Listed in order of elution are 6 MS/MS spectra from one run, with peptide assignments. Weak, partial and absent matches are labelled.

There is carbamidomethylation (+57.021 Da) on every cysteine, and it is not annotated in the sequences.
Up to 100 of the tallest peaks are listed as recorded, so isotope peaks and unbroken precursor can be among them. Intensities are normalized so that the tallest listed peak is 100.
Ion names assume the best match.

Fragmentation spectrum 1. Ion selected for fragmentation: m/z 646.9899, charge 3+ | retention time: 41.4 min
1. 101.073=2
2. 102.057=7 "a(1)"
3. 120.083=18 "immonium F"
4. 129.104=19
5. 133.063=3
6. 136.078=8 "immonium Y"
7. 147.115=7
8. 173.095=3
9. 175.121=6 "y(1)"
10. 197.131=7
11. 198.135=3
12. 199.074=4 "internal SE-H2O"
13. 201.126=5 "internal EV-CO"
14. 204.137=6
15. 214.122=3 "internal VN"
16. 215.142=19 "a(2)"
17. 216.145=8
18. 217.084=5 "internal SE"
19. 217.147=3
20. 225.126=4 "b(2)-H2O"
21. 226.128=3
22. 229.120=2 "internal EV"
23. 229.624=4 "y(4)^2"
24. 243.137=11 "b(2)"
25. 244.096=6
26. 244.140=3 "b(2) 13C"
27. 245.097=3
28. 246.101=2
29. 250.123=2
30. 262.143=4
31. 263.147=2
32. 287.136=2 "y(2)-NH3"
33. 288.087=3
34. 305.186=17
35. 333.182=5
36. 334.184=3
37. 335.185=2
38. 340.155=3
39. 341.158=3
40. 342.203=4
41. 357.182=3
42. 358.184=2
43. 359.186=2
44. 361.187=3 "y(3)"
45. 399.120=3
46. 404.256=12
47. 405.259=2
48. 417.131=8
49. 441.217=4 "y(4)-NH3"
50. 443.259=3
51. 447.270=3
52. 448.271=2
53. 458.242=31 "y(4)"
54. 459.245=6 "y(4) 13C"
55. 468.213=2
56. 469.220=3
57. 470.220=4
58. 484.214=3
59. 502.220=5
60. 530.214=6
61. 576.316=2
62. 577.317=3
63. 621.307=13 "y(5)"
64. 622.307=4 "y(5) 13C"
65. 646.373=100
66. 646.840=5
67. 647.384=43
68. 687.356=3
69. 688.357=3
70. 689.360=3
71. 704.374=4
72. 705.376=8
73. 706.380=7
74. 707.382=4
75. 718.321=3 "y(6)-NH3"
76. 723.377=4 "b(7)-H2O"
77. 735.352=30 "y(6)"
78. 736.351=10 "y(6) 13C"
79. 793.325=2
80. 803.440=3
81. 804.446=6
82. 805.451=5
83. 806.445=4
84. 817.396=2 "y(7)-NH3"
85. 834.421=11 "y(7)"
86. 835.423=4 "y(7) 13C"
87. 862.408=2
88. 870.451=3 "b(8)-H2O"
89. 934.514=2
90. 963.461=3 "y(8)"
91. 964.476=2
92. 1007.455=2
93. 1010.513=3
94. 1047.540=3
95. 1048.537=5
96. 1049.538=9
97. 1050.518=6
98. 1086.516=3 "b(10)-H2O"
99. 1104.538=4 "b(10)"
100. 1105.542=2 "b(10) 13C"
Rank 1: EIKPSEGFSEVNYPGER at M+1 (prob. 99%)

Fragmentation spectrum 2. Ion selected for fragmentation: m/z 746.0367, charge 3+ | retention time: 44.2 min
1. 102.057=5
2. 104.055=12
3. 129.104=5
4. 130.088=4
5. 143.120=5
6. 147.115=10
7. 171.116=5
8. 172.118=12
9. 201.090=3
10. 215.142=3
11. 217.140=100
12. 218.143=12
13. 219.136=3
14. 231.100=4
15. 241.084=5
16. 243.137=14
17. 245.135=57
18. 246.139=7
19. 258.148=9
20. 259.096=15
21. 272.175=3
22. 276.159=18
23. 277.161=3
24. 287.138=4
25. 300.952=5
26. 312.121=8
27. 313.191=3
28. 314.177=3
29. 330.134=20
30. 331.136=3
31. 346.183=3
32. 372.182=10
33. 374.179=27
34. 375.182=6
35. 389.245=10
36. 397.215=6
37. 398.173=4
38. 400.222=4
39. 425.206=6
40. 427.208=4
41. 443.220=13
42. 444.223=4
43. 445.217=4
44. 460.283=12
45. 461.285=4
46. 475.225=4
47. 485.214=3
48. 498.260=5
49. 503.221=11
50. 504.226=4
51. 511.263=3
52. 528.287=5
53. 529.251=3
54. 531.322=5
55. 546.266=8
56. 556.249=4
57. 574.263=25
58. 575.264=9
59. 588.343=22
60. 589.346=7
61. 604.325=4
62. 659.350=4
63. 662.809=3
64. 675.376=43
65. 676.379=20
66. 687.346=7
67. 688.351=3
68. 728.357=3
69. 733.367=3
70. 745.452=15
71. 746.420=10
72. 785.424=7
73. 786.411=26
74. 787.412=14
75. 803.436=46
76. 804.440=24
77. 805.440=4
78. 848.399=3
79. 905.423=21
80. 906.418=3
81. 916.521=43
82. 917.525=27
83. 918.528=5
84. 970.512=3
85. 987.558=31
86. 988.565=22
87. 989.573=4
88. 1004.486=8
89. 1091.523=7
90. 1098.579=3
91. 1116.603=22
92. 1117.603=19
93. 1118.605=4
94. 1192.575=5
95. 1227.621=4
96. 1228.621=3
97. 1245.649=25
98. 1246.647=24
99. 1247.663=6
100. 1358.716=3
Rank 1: unknown

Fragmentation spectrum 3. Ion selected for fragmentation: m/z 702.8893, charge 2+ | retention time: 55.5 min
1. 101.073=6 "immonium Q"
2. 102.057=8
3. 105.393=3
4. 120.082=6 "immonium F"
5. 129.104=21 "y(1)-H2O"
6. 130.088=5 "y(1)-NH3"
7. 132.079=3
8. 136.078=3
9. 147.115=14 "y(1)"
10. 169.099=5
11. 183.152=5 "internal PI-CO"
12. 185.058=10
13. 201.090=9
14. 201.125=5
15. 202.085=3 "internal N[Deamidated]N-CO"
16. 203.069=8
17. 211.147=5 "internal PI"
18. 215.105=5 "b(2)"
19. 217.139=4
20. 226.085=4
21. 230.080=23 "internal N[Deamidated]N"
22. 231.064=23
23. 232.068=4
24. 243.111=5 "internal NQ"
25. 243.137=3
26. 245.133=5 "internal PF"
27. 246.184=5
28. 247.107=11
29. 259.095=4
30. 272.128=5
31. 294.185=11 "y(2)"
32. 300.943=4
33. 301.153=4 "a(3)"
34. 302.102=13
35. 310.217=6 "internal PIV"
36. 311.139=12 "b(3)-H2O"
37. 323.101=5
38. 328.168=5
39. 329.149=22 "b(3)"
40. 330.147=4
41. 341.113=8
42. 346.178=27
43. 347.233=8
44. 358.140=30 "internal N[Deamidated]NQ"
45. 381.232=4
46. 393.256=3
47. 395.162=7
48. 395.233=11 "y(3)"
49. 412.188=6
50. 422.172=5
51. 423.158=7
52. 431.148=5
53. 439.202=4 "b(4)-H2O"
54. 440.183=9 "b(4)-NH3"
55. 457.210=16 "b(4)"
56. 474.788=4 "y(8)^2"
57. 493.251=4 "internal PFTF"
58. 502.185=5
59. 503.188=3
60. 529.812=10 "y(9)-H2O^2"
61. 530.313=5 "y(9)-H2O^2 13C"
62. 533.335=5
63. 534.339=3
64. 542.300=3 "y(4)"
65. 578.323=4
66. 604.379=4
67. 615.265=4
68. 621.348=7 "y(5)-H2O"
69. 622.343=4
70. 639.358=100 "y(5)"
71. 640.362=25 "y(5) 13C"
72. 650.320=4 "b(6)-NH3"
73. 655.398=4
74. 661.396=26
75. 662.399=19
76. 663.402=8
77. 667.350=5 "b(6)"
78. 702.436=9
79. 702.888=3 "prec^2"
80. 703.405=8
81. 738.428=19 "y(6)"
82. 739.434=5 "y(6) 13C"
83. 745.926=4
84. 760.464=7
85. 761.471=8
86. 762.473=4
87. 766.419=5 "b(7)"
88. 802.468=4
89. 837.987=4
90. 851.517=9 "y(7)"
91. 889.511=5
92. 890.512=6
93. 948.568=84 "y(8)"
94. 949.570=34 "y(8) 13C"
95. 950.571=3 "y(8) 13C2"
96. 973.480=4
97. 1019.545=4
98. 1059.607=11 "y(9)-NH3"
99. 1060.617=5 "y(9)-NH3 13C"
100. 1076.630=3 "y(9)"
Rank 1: VN[Deamidated]NQPIVPFTFK (prob. 98%)

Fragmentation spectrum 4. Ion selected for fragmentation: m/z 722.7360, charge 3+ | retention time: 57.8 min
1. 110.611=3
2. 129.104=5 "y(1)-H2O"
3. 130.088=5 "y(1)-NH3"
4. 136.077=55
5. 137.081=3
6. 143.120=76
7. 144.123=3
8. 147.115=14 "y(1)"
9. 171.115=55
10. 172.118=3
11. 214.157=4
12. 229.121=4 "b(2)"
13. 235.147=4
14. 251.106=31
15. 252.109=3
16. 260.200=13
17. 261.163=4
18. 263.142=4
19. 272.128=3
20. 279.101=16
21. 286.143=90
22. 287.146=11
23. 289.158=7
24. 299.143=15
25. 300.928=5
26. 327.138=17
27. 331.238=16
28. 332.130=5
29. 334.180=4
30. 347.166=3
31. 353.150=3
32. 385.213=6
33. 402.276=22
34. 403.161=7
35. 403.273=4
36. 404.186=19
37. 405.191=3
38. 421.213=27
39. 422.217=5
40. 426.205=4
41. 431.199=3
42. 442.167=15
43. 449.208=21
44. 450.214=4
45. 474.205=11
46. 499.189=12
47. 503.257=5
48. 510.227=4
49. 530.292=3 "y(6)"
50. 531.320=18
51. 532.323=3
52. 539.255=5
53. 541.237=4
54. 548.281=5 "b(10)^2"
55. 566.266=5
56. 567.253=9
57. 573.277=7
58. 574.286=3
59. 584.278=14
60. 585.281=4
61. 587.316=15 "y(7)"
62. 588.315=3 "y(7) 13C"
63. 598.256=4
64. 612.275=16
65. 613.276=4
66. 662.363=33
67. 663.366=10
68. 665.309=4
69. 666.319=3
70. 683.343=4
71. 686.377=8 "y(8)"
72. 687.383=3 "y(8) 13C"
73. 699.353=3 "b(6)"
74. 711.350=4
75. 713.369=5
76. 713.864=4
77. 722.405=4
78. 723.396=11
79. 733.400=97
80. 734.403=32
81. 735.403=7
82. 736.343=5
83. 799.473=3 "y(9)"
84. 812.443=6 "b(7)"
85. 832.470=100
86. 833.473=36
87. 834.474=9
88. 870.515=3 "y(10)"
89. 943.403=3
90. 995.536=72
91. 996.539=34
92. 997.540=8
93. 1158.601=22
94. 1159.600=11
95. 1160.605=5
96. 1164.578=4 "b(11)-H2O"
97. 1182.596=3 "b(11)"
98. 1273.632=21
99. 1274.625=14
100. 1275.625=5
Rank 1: DISFHVLPGESIALVGPTGAGK at M+1 (prob. 90%)

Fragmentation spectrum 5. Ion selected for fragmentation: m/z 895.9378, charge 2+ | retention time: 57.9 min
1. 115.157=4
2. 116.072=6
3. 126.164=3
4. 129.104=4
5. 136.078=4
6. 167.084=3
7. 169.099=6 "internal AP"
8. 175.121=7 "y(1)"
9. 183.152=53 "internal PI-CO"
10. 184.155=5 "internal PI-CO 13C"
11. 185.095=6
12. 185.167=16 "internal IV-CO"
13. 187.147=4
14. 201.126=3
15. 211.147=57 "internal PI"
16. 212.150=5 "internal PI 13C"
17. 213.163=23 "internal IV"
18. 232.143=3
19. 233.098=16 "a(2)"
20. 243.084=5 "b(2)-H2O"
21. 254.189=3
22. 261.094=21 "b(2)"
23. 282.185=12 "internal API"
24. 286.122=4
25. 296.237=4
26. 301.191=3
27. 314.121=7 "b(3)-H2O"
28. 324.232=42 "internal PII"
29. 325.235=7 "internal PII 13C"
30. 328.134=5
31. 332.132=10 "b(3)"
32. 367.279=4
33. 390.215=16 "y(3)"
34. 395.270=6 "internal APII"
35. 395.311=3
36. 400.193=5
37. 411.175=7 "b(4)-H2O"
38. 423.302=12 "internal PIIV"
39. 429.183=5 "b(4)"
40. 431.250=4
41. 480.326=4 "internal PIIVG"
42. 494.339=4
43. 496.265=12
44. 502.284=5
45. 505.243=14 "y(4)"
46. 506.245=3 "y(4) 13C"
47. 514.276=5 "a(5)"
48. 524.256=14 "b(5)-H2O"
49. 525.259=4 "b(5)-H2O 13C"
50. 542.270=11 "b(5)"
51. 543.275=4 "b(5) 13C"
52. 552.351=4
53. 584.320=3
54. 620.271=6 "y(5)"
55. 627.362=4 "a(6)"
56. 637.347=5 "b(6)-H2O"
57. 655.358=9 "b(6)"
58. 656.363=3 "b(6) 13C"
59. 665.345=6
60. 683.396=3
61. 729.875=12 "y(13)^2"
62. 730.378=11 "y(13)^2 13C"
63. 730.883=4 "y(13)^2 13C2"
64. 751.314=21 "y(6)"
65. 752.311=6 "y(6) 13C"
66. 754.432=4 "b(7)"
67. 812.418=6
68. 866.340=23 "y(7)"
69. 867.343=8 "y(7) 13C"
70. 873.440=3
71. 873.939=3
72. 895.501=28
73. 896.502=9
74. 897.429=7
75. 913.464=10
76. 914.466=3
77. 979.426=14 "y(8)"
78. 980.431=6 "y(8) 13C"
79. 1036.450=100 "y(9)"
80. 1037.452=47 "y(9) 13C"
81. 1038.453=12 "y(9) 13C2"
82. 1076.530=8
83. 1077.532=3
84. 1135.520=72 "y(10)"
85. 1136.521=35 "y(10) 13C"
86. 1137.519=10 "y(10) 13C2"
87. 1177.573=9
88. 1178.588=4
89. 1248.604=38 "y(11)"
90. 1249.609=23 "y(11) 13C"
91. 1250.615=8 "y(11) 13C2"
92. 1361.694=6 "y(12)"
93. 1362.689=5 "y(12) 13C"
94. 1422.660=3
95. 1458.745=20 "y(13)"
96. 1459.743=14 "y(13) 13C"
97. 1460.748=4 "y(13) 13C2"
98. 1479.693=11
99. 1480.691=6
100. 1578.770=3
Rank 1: EMAPIIVGLDMDDTNR at M+1 (prob. 99%)

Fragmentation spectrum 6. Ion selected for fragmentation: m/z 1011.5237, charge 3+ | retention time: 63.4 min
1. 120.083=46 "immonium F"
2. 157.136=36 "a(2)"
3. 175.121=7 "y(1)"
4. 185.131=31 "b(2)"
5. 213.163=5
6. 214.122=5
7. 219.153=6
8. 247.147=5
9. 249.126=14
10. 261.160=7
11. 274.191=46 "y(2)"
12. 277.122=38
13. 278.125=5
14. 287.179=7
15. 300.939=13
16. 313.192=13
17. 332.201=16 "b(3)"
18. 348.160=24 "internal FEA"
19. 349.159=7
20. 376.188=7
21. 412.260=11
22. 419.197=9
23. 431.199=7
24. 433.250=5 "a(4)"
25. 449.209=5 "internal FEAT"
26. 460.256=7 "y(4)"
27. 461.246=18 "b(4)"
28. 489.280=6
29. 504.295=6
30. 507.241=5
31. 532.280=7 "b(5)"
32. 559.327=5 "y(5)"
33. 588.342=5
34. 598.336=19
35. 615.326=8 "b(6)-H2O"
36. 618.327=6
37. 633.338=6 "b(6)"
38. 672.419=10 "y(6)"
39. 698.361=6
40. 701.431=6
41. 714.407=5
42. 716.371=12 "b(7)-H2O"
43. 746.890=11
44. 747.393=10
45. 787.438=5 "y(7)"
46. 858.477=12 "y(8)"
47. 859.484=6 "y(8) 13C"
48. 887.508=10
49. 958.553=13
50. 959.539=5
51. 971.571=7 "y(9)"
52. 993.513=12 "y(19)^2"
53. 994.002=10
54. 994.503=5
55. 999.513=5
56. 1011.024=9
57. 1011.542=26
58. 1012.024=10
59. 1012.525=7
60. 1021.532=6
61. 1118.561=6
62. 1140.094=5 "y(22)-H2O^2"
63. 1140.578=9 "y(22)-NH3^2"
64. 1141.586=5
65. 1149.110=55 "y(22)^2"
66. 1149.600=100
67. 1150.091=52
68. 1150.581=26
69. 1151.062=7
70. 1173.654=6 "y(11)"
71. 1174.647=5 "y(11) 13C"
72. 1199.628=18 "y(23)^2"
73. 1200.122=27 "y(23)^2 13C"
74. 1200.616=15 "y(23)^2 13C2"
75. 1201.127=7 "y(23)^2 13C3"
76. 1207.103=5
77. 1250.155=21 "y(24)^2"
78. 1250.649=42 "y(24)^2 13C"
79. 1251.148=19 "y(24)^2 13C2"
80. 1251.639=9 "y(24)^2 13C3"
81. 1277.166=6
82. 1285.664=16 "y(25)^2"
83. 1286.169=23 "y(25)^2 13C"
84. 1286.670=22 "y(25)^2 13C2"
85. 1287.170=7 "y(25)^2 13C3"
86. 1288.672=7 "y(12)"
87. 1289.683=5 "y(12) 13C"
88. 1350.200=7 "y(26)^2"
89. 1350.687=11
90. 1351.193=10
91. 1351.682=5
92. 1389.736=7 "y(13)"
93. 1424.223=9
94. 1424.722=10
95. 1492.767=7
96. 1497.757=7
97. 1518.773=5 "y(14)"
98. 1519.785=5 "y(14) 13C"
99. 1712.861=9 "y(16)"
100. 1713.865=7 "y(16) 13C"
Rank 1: AIFEATTPTISSVGHETDTTIADLVADVR at M+2 (prob. 99%)

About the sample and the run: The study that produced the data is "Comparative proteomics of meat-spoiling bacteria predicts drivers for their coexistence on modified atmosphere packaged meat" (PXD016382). Sample details: material: bacterial cells; medium: meat simulation medium; time: exponential growth phase. Digestion was done with trypsin. Spectra were acquired by HCD fragmentation; the instrument was Q Exactive HF-X.